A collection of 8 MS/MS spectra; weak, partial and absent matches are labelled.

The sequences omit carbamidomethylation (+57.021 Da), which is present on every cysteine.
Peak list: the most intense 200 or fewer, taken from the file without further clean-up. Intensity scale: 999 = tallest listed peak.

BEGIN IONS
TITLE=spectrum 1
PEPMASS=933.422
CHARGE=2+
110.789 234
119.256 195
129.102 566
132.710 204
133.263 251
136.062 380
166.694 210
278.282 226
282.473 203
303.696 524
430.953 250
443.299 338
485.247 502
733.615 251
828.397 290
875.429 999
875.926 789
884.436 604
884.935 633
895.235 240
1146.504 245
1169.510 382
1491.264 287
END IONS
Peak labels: none made
Putative IDs: no peptide assigned
Measured neutral mass: 1864.829 Da

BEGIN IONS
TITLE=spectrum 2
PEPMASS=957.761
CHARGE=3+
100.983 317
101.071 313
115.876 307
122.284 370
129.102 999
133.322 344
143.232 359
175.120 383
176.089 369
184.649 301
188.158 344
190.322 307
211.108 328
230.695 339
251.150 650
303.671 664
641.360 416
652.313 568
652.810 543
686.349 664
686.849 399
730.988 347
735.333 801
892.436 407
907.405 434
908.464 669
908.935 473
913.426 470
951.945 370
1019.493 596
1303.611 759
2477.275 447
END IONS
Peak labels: none made
Putative IDs: unknown
Measured neutral mass: 2870.261 Da

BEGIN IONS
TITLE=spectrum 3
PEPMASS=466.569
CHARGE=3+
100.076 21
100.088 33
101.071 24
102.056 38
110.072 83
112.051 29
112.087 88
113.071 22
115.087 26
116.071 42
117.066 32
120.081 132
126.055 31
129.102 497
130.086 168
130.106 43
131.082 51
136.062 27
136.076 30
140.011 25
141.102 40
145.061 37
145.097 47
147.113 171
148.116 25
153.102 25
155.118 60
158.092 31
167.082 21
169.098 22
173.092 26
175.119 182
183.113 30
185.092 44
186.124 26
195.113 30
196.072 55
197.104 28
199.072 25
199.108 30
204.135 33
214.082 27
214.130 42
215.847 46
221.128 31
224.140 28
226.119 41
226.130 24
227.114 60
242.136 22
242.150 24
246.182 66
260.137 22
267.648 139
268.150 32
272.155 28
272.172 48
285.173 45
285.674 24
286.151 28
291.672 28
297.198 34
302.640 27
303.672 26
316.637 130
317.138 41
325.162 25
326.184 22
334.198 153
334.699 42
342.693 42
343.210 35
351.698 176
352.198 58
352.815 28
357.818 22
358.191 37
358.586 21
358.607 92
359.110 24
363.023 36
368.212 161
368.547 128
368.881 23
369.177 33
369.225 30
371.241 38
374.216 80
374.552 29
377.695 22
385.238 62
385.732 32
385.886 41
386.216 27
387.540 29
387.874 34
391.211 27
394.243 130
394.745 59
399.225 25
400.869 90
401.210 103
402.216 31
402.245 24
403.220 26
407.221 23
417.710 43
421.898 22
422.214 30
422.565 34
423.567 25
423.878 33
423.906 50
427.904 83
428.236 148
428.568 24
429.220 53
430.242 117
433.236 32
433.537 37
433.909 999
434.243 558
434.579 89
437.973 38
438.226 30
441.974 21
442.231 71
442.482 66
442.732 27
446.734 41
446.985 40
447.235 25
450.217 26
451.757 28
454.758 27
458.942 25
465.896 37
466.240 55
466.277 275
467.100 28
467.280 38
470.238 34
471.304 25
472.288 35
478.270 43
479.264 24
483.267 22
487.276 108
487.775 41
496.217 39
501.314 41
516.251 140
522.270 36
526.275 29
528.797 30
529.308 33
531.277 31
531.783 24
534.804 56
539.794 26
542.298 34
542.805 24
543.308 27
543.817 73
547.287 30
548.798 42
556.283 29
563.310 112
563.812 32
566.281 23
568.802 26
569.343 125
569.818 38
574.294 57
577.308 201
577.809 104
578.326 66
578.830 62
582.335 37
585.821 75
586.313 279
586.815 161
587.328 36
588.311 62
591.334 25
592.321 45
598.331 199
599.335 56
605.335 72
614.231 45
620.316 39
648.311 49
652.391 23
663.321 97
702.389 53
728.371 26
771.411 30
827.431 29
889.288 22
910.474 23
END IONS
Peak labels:
- y1 +K, 147.113
- y2 +G, 204.135
- y6, 605.335
- y7 +P, 702.389
- y7++, 351.698
- b3 +SRV, 343.210
- b4 +S, 430.242
- b5 +V, 529.308
- y1-H2O, 129.102
- y1-NH3, 130.086
- y2-H2O, 186.124
- y6-H2O, 587.328
- y6-NH3, 588.311
- y7-H2O++, 342.693
- y8-H3PO4, 771.411
- y10-H3PO4++, 479.264
- y11-H3PO4++, 528.797
- b2-H2O, 226.130
- b2-NH3, 227.114
- b3-NH3, 326.184
- b6-H3PO4, 598.331
- b9-H3PO4++, 454.758
- b11-H3PO4++, 548.798
- b12-H3PO4++, 577.308
- a4, 402.245
- a5, 501.314
- p-H3PO4+++, 433.909
- internal-GRTS, 402.216
- internal-PGRTSG, 556.283
- imm. R-NH3, 112.087
- y1-H2O iso1, 130.106
- y1 iso1, 148.116
- y7++ iso1, 352.198
- p-H3PO4+++ iso1, 434.243
- p-H3PO4+++ iso2, 434.579
- b12-H3PO4++ iso1, 577.809
- b6-H3PO4 iso1, 599.335
Putative IDs:
* SRVSVS(ph)PGRTSGK (98%)
Mods: phosphorylation on S6
Explained intensity: 35%
Bond coverage: 7 of 12
Protein: Serine/arginine repetitive matrix protein 1 (SRRM1, Q8IYB3)
Organism: Homo sapiens
Measured neutral mass: 1396.685 Da
Order taken from the database: S1-V3, G8-S11

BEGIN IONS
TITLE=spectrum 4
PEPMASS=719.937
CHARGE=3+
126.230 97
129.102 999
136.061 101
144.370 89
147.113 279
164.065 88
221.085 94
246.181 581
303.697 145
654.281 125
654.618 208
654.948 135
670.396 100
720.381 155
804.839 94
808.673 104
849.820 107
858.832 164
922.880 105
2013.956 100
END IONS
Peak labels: none made
Putative IDs: unidentified
Measured neutral mass: 2156.789 Da

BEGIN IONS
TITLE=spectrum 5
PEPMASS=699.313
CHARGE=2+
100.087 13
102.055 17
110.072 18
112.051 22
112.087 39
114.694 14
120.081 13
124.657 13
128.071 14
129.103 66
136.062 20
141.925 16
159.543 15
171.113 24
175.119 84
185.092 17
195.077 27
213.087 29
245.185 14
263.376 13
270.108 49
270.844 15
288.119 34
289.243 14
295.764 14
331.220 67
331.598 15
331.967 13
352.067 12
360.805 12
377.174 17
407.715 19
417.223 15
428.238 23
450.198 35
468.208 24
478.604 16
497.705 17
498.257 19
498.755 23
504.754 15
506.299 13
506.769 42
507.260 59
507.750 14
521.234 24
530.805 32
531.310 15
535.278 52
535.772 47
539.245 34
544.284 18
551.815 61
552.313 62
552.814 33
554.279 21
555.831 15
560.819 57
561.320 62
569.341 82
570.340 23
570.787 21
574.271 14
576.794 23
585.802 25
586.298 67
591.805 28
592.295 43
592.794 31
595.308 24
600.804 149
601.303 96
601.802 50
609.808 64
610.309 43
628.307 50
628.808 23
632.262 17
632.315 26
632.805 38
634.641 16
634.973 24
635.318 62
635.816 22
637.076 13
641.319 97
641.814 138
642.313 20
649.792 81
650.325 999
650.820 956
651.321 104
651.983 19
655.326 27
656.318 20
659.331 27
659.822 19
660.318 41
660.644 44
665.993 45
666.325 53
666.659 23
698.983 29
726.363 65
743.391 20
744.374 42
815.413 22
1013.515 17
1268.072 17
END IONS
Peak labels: none made
Putative IDs: no peptide assigned
Measured neutral mass: 1396.611 Da

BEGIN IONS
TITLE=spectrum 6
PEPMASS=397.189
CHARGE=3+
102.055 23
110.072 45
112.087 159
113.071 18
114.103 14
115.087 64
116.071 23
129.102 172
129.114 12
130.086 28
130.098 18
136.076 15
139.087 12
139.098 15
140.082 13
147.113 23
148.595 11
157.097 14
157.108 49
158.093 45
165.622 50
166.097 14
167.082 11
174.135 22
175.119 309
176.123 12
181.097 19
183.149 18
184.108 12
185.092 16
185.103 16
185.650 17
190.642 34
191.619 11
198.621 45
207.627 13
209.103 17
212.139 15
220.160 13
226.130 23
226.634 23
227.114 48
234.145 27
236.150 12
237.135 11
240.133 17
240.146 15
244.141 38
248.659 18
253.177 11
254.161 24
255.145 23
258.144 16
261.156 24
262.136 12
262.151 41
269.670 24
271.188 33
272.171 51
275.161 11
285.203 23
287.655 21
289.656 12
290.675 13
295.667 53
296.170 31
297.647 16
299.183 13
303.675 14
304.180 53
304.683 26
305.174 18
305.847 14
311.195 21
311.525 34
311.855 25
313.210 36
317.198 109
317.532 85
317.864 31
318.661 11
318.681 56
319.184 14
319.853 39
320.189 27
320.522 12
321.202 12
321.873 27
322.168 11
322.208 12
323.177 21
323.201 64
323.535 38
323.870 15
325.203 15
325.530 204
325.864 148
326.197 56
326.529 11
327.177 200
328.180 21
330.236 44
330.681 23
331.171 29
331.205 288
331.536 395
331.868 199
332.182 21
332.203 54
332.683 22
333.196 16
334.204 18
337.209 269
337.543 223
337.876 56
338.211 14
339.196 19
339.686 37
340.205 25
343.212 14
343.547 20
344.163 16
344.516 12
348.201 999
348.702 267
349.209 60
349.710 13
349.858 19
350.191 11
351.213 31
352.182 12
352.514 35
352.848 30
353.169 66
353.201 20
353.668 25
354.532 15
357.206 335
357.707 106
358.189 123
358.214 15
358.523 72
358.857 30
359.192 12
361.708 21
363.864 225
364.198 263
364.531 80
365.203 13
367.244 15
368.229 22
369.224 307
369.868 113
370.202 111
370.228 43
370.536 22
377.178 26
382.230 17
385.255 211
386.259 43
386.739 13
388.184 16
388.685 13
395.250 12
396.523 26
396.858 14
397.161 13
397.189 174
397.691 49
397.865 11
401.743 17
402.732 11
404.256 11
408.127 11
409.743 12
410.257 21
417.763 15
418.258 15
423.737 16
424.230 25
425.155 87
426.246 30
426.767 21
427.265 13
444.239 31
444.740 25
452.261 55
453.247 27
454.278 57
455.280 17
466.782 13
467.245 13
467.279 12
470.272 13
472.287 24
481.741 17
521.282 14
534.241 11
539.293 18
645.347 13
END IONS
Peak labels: none made
Putative IDs: unassigned
Measured neutral mass: 1188.545 Da

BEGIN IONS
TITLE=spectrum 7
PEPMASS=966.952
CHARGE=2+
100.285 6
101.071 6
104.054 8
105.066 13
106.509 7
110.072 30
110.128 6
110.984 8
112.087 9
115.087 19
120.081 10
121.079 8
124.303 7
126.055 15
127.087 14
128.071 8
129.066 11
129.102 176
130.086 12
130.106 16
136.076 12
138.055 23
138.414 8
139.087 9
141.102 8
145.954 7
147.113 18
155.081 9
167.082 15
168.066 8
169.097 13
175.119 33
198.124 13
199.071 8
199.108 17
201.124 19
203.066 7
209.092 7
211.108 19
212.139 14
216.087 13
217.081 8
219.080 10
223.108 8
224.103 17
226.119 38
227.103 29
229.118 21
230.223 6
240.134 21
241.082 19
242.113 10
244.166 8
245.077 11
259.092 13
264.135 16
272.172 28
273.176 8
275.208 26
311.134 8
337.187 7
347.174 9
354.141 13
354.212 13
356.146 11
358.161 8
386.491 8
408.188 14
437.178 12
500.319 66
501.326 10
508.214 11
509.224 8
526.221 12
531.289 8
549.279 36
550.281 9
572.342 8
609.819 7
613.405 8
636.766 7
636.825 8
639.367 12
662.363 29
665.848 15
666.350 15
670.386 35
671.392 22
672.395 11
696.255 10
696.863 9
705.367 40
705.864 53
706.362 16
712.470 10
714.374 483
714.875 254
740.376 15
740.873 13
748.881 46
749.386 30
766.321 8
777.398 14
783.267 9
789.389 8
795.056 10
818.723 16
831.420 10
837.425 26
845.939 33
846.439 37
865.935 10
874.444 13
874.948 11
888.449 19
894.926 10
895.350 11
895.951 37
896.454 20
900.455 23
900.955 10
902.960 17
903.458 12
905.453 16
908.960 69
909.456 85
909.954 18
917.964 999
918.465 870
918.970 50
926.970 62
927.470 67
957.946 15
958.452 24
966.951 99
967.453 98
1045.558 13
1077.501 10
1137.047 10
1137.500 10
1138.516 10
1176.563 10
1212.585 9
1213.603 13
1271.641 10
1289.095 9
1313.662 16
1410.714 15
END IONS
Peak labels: none made
Putative IDs: unknown
Measured neutral mass: 1931.889 Da

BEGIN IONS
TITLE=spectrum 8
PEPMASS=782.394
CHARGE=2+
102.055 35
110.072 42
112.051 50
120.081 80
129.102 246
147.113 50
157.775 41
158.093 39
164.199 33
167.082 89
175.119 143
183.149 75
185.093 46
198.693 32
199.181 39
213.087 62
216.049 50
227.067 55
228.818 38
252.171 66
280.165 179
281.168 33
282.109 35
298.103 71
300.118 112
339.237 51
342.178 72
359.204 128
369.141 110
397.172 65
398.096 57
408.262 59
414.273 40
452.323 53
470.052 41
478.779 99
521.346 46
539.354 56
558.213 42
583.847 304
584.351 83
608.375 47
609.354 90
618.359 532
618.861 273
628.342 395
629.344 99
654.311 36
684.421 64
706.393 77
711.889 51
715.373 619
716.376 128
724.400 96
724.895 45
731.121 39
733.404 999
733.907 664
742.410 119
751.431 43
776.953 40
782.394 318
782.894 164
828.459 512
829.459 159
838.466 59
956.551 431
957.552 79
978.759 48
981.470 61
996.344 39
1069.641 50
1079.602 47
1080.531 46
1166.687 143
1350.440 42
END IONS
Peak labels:
- y1 +R, 175.119
- y3 +PS, 359.204
- y6 +PAT, 628.342
- y7 +S, 715.373
- y8 +L, 828.459
- y9 +K, 956.551
- y9++, 478.779
- y10 +I, 1069.641
- y11 +P, 1166.687
- y11++, 583.847
- b3 +TES(ph), 398.096
- y1-NH3, 158.093
- y3-NH3, 342.178
- y12-H3PO4++, 618.359
- b2-H2O, 213.087
- b3-H3PO4, 300.118
- b4-H3PO4, 397.172
- b7-H3PO4, 751.431
- b8-H3PO4, 838.466
- p-H3PO4++, 733.404
- p++, 782.394
- internal-SP-H2O, 167.082
- internal-SP, 185.093
- internal-PIK, 339.237
- internal-PIKL, 452.323
- internal-PIKLS, 539.354
- imm. E, 102.055
- y11++ iso1, 584.351
- y12-H3PO4++ iso1, 618.861
- y6 iso1, 629.344
- y7 iso1, 716.376
- p-H3PO4++ iso1, 733.907
- p++ iso1, 782.894
- y8 iso1, 829.459
- y9 iso1, 957.552
Putative IDs:
* TES(ph)PIKLSPATPSR (95%)
Mods: phosphorylation on S3
Explained intensity: 74%
Bond coverage: 8 of 13
Protein: ATPase MORC2 (MORC2, Q9Y6X9)
Organism: Homo sapiens
Measured neutral mass: 1562.773 Da
Order taken from the database: T1-S3, P9-T11, P12-S13

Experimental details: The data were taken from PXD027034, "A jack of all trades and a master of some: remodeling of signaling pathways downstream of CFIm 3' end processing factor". Taxon: Homo sapiens. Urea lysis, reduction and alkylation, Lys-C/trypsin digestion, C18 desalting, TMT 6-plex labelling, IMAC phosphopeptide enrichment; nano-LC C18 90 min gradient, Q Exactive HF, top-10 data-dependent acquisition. The data come from Q Exactive HF.